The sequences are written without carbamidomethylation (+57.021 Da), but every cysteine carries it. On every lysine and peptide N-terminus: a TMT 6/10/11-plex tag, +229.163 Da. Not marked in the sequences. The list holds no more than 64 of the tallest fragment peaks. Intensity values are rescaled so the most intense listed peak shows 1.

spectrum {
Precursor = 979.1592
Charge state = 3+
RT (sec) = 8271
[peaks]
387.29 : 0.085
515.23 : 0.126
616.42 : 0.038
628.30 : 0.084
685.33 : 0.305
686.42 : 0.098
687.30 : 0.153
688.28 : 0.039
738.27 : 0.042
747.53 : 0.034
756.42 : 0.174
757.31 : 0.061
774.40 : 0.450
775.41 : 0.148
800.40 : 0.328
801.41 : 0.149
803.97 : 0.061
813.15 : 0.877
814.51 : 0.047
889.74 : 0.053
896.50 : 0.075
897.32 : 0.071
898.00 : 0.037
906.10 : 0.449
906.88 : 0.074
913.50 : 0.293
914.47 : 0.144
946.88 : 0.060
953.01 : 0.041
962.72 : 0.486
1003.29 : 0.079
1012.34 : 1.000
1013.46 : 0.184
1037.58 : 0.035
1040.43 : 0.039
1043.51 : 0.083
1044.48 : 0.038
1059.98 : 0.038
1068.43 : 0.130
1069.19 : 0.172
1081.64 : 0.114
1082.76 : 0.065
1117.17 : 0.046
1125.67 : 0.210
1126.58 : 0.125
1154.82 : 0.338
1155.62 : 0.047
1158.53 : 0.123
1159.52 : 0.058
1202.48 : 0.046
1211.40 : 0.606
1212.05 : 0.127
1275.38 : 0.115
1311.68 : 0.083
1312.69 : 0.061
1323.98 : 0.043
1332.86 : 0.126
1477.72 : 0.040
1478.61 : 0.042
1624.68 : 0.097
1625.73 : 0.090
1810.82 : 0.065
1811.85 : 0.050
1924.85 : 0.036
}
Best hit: EAGEASPGDDPQQLWLVLDGIQDPR
Confidence: 99%
Could also be: none
Calculated monoisotopic mass: 2934.4562 Da
Matched intensity: 86%
Backbone bonds with an ion: 15 of 24
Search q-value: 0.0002
Source protein: rRNA methyltransferase 1, mitochondrial (MRM1, Q6IN84)
Protein positions: 133-157
Species: Homo sapiens
Annotation: 387.29 (y3), 515.23 (y4), 616.42 (b4), 628.30 (y5), 685.33 (y6), 686.42 (y6 isotope), 687.30 (b5), 688.28 (b5 isotope), 747.53 (b13-H2O(2+)), 756.42 (b6-H2O or b13(2+)), 774.40 (b6), 775.41 (b6 isotope), 800.40 (y7), 801.41 (y7 isotope), 803.97 (b14-H2O(2+)), 813.15 (b14(2+)), 889.74 (y15(2+)), 896.50 (y8-NH3), 906.10 (b15(2+)), 913.50 (y8), 914.47 (y8 isotope), 946.88 (y16(2+)), 962.72 (b16(2+)), 1012.34 (b17(2+)), 1043.51 (b9), 1044.48 (b9 isotope), 1068.43 (b18(2+)), 1081.64 (y19(2+)), 1117.17 (b19-H2O(2+)), 1125.67 (y10), 1126.58 (y10 isotope), 1154.82 (b20(2+)), 1158.53 (b10), 1159.52 (b10 isotope), 1211.40 (b21(2+)), 1275.38 (b22(2+)), 1311.68 (y11), 1312.69 (y11 isotope), 1332.86 (b23(2+)), 1624.68 (b14), 1625.73 (b14 isotope), 1810.82 (b15), 1811.85 (b15 isotope)

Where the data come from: This sample is of Homo sapiens origin. Conditions of this sample: fraction: 17. Proteolysis was carried out with trypsin. Fragmentation was carried out by CID, with Orbitrap Fusion Lumos as the instrument. Expect fragment mass errors of up to 0.5 m/z.